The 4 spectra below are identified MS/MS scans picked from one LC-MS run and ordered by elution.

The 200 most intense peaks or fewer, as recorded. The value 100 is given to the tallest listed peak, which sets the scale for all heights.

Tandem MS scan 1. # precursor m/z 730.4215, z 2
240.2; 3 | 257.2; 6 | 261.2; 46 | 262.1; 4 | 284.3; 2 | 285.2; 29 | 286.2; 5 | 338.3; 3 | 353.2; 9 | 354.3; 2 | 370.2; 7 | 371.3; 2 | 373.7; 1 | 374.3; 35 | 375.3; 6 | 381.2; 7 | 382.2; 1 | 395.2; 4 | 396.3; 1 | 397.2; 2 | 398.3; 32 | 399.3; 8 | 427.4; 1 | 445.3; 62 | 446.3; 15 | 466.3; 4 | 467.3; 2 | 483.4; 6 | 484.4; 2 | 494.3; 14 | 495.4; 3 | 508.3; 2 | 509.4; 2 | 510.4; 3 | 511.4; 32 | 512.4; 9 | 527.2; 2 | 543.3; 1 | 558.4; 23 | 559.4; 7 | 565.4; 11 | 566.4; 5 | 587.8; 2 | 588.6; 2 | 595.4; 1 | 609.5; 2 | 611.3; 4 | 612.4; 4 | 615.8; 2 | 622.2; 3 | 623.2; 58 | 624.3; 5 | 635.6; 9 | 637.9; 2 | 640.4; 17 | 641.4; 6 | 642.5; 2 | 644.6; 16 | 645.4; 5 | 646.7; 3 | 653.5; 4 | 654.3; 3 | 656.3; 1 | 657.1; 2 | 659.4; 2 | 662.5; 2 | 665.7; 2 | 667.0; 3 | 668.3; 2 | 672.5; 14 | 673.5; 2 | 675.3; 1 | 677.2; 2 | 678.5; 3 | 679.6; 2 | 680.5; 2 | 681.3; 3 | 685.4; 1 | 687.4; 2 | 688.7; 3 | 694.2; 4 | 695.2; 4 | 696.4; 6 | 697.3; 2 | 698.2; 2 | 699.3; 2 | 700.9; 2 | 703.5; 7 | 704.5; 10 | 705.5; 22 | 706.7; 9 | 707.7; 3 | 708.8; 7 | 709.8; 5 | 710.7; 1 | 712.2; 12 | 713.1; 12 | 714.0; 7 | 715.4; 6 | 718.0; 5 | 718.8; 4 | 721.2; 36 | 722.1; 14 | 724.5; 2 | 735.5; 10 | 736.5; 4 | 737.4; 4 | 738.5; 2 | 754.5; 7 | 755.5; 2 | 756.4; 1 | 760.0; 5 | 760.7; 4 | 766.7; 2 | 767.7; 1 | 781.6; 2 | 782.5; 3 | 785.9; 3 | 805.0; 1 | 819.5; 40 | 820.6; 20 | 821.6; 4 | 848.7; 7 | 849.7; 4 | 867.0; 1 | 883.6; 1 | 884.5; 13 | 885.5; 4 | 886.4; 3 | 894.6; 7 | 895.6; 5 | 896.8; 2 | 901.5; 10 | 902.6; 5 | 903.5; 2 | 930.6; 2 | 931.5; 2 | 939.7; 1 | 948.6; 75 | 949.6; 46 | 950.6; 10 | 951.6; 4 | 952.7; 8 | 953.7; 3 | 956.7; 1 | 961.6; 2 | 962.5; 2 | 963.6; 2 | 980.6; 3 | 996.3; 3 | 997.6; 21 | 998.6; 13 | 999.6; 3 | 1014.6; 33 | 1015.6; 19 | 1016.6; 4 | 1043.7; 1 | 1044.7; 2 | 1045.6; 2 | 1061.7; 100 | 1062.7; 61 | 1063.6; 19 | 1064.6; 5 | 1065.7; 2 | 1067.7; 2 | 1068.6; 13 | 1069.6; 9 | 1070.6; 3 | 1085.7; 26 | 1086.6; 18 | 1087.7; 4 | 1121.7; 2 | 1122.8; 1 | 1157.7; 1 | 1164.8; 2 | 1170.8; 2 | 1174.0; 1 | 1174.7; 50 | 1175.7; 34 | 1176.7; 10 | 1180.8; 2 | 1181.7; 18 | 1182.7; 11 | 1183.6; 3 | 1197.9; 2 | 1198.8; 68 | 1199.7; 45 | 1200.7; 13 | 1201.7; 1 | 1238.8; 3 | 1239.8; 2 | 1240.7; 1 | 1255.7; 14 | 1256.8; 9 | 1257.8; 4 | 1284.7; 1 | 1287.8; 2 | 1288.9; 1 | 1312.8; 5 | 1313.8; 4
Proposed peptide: GNIIIENFLALGGK picked at isotope +1, probability 98%
Assignments: 261.2 y3 +GGK, 374.3 y4 +L, 445.3 y5 +A, 558.4 y6 +L, 705.5 y7 +F, 353.2 y7^2, 819.5 y8 +N, 948.6 y9 +E, 1061.7 y10 +I, 1174.7 y11 +I, 644.6 y12^2 +I, 285.2 b3 +GNI, 398.3 b4 +I, 511.4 b5 +I, 640.4 b6 +E, 754.5 b7 +N, 901.5 b8 +F, 1014.6 b9 +L, 1085.7 b10 +A, 1198.8 b11 +L, 1255.7 b12 +G, 1312.8 b13 +G, 635.6 y12-H2O^2, 381.2 b4-NH3, 494.3 b5-NH3, 737.4 b7-NH3, 884.5 b8-NH3, 997.6 b9-NH3, 1068.6 b10-NH3, 1180.8 b11-H2O, 1181.7 b11-NH3, 1238.8 b12-NH3, 257.2 a3, 483.4 a5, 612.4 a6, 721.2 p-H2O^2, 375.3 y4 M+1, 382.2 b4-NH3 M+1, 399.3 b4 M+1, 446.3 y5 M+1, 495.4 b5-NH3 M+1, 512.4 b5 M+1, 559.4 y6 M+1, 641.4 b6 M+1, 706.7 y7 M+1, 738.5 b7-NH3 M+1, 755.5 b7 M+1, 820.6 y8 M+1, 885.5 b8-NH3 M+1, 902.6 b8 M+1, 949.6 y9 M+1, 998.6 b9-NH3 M+1, 1015.6 b9 M+1, 1062.7 y10 M+1, 1069.6 b10-NH3 M+1, 1086.6 b10 M+1, 1175.7 y11 M+1, 1182.7 b11-NH3 M+1, 1199.7 b11 M+1, 1239.8 b12-NH3 M+1, 1256.8 b12 M+1, 1313.8 b13 M+1

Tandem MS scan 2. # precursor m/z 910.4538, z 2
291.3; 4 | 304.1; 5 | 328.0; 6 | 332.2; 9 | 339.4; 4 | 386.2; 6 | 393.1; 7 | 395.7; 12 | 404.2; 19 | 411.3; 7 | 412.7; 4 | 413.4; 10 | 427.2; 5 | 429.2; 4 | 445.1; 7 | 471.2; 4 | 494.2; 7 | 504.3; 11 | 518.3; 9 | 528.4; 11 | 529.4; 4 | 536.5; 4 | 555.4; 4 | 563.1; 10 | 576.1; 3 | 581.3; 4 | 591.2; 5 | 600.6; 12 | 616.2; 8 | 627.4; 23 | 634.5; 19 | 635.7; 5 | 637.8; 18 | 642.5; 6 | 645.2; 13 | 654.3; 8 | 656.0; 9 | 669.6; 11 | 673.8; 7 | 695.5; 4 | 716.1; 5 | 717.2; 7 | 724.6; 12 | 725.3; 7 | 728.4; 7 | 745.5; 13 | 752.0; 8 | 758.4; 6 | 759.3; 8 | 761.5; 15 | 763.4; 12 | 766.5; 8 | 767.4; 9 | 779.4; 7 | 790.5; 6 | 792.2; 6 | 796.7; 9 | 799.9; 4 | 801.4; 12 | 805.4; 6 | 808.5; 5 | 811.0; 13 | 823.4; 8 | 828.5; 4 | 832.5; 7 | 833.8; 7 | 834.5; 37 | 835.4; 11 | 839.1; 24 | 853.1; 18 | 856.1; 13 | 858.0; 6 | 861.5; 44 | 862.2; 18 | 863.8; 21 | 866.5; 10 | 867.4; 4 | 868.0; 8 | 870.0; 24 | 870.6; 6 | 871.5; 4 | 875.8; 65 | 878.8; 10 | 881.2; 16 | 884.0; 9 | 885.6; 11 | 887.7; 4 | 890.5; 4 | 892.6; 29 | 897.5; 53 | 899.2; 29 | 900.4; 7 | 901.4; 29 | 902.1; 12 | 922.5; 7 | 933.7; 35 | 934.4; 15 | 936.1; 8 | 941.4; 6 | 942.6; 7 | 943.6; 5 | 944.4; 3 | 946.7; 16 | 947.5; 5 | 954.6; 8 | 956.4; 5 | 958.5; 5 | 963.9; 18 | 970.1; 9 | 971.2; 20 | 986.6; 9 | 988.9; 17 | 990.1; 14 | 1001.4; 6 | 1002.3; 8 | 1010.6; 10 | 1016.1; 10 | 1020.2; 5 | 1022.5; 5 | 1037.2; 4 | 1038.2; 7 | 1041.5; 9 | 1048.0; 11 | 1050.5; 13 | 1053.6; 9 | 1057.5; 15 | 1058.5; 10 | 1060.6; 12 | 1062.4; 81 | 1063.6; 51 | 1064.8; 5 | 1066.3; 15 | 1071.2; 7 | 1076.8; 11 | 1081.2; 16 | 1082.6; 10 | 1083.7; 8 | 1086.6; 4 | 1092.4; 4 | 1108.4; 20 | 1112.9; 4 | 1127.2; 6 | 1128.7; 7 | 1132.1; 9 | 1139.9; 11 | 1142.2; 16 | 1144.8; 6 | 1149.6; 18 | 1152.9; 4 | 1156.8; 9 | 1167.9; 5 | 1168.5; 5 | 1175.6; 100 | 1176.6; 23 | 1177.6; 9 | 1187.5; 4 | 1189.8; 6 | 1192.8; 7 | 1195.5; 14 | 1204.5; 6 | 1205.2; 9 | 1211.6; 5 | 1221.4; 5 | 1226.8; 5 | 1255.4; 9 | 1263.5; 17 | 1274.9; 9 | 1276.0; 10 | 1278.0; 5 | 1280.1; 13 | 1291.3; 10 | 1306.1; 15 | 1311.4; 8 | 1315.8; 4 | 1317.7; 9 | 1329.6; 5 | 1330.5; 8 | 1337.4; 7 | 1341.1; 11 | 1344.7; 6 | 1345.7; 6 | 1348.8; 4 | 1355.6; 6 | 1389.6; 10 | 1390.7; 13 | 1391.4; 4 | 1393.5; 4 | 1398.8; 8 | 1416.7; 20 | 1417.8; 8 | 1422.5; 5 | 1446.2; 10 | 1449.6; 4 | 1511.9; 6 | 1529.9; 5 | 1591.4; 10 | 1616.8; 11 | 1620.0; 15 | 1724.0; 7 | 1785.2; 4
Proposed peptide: VTN[+0.9840]DDVIEVAEMVLSGK, probability 90%
Protein: Acetylglutamate kinase (argB, A0AAC9W4K4)
Protein positions: 94-110
Assignments: 291.3 y3 +SGK, 404.2 y4 +L, 634.5 y6 +MV, 763.4 y7 +E, 834.5 y8 +A, 933.7 y9 +V, 1062.4 y10 +E, 1175.6 y11 +I, 1274.9 y12 +V, 637.8 y12^2, 1389.6 y13 +D, 1620.0 y15 +N[+0.9840]D, 645.2 b6, 758.4 b7 +I, 986.6 b9 +EV, 1057.5 b10 +A, 1317.7 b12 +EM, 1416.7 b13 +V, 1529.9 b14 +L, 1616.8 b15 +S, 627.4 b6-H2O, 1168.5 b11-H2O, 1511.9 b14-H2O, 518.3 a5, 901.4 p-H2O^2, 835.4 y8 M+1, 1058.5 b10 M+1, 1063.6 y10 M+1, 1176.6 y11 M+1, 1417.8 b13 M+1

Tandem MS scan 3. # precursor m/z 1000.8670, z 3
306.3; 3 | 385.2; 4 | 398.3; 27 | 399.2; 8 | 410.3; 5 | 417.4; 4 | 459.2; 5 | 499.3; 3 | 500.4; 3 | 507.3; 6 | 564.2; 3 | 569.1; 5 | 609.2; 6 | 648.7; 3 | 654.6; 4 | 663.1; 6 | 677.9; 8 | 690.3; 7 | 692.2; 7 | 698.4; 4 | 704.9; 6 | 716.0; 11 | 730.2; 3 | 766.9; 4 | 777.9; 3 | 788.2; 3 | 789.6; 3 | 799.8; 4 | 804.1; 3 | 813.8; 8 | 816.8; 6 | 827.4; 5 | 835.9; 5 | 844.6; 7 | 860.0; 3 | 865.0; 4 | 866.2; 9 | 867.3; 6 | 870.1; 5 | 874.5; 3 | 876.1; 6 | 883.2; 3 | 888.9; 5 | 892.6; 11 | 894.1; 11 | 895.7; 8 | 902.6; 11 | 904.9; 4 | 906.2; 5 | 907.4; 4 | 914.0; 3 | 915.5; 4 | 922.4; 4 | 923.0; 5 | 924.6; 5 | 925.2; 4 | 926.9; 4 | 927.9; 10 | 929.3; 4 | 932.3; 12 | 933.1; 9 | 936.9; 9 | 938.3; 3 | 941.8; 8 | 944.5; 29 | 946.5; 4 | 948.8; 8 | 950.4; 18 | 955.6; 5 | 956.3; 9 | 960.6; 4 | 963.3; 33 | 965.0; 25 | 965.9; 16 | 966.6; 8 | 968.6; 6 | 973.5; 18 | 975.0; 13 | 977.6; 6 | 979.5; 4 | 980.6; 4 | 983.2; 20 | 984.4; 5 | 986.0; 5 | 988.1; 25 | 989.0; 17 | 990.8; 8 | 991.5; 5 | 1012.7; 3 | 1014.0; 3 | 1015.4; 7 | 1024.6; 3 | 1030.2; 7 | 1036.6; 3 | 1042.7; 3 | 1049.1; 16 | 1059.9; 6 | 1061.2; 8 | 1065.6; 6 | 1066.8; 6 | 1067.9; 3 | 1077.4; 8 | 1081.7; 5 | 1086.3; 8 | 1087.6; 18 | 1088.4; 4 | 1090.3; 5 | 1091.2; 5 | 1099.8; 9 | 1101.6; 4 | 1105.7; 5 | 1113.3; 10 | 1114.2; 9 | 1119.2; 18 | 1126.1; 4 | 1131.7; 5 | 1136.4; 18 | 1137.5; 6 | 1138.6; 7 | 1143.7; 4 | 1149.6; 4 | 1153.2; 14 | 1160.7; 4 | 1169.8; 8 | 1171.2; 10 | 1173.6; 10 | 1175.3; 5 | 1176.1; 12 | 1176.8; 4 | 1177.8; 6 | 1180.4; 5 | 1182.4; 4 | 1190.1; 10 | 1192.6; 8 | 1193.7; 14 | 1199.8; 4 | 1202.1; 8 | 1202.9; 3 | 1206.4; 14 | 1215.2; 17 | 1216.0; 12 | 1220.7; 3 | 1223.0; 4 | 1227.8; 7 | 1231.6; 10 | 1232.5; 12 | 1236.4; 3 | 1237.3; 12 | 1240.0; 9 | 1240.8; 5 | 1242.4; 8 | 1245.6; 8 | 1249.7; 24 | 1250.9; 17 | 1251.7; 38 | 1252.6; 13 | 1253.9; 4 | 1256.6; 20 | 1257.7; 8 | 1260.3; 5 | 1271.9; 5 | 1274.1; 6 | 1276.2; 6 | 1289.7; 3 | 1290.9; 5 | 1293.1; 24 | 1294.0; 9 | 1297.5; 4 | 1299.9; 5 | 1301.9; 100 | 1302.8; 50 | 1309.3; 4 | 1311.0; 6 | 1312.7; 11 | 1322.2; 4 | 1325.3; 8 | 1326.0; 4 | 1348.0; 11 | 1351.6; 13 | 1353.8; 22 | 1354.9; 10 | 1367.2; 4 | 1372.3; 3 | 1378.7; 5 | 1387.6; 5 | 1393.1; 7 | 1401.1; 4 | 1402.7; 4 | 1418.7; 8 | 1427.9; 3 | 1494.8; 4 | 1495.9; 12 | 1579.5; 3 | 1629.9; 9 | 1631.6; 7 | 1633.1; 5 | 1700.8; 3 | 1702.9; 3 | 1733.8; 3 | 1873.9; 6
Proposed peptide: AAYPSTVLMDSIPALVAGVDSLVMVTPPGK picked at isotope +1, probability 90%
Protein: Histidinol dehydrogenase (hisD, A0AAC9QSJ8)
Protein positions: 131-160
Assignments: 398.3 y4, 499.3 y5 +T, 1143.7 y11, 1348.0 y27^2, 690.3 b7, 1249.7 b12, 1629.9 b16, 1700.8 b17 +A, 1301.9 b26^2, 1353.8 y14-NH3, 1231.6 b12-H2O, 1136.4 b11 or b23^2, 1242.4 y12 or b25-H2O^2, 399.2 y4 M+1, 1354.9 y14-NH3 M+1

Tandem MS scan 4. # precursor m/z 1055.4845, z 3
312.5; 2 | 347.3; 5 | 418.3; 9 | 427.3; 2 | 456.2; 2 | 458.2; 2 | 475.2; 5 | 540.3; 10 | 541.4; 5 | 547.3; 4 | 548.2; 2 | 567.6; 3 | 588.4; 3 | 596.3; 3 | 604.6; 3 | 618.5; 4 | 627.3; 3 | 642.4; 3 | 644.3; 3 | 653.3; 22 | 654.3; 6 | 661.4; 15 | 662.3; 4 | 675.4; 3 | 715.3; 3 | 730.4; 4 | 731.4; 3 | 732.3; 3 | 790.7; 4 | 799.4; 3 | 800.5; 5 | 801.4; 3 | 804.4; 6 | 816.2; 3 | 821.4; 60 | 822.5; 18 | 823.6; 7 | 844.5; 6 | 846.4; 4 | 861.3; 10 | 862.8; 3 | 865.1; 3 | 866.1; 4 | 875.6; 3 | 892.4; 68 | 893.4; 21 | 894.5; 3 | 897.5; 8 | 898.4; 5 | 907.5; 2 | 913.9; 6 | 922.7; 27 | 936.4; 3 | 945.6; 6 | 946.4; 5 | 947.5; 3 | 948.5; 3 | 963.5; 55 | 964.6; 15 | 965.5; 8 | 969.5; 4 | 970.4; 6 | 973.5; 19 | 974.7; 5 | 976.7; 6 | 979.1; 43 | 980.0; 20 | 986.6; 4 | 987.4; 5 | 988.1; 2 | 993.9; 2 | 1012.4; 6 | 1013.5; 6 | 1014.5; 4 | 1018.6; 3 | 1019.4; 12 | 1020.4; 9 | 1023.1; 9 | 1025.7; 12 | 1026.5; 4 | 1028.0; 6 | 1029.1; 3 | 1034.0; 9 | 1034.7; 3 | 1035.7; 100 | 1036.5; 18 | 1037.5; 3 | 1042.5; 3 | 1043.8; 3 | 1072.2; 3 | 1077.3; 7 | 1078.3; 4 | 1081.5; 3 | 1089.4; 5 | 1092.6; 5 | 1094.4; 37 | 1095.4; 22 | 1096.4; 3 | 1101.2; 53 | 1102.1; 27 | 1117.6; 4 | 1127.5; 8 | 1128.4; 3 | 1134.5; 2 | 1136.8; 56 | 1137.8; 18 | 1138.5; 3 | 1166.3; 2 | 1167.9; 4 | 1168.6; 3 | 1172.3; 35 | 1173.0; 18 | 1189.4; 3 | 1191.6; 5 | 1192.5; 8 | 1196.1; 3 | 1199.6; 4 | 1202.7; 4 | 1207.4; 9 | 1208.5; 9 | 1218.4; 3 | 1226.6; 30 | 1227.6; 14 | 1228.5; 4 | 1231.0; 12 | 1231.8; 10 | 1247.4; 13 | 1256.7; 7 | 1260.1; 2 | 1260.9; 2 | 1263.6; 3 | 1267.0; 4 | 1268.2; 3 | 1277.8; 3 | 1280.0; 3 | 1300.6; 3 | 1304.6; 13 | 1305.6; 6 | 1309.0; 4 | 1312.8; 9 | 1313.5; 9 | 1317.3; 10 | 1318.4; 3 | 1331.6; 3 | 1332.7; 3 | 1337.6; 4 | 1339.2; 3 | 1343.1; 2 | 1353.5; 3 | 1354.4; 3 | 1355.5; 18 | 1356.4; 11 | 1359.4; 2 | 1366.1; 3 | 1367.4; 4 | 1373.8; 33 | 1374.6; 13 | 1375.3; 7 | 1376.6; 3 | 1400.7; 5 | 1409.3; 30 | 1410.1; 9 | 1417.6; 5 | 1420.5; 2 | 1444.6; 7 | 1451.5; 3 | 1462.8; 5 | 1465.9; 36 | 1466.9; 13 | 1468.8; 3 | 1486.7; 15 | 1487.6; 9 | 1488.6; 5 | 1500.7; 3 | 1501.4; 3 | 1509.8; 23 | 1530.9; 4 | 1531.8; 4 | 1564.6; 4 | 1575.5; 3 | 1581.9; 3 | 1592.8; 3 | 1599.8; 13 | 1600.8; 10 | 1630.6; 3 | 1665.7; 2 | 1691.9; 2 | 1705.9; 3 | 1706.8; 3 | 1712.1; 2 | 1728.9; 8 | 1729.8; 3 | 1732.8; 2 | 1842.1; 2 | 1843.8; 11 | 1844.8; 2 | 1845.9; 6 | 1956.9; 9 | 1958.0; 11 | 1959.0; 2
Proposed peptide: IDPDVIDEDDVEMLEDLIMAAC[+57.0215]NEALSK picked at isotope +1, probability 99%
Protein: Nucleoid-associated protein B2M23_11715 (B2M23_11715, A0A0U3FEL4)
Protein positions: 69-96
Assignments: 347.3 y3 +LSK, 418.3 y4 +A, 547.3 y5 +E, 661.4 y6 +N, 821.4 y7 +C[+57.0215], 892.4 y8 +A, 963.5 y9 +A, 1094.4 y10 +M, 1019.4 y18^2, 1312.8 y23^2, 540.3 b5, 653.3 b6 +I, 897.5 b8 +DE, 1012.4 b9 +D, 1127.5 b10 +D, 1226.6 b11 +V, 1355.5 b12 +E, 1486.7 b13 +M, 1599.8 b14 +L, 1843.8 b16 +ED, 922.7 b16^2, 1956.9 b17 +L, 979.1 b17^2, 1035.7 b18^2 +I, 1101.2 b19^2 +M, 1136.8 b20^2 +A, 1172.3 b21^2 +A, 1373.8 b24^2 +C[+57.0215]NE, 1409.3 b25^2 +A, 1465.9 b26^2 +L, 644.3 y6-NH3, 804.4 y7-NH3, 1417.6 y13-H2O, 1208.5 b11-H2O, 541.4 b5 M+1, 654.3 b6 M+1, 662.3 y6 M+1, 822.5 y7 M+1, 893.4 y8 M+1, 898.4 b8 M+1, 964.6 y9 M+1, 1095.4 y10 M+1, 1128.4 b10 M+1, 1227.6 b11 M+1, 1356.4 b12 M+1, 1487.6 b13 M+1, 1600.8 b14 M+1, 1844.8 b16 M+1, 1958.0 b17 M+1

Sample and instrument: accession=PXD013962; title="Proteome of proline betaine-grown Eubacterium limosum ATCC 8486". Taxon: Eubacterium limosum. The study asks which enzymes let the human gut acetogen Eubacterium limosum demethylate proline betaine to N-methyl proline. Cells grown on defined medium with proline betaine were profiled by proteomics, and the proteomes were compared with lactate-grown cells to find the proline betaine:tetrahydrofolate methyltransferase system. Sample conditions: strain: ATCC 8486; material: cells; medium: defined medium with 50 mM proline betaine; treatment: growth substrate proline betaine. Proteins were proteolysed with trypsin. Which instrument? Orbitrap Fusion. Fragments were measured at unit resolution, so match them within 0.5 m/z.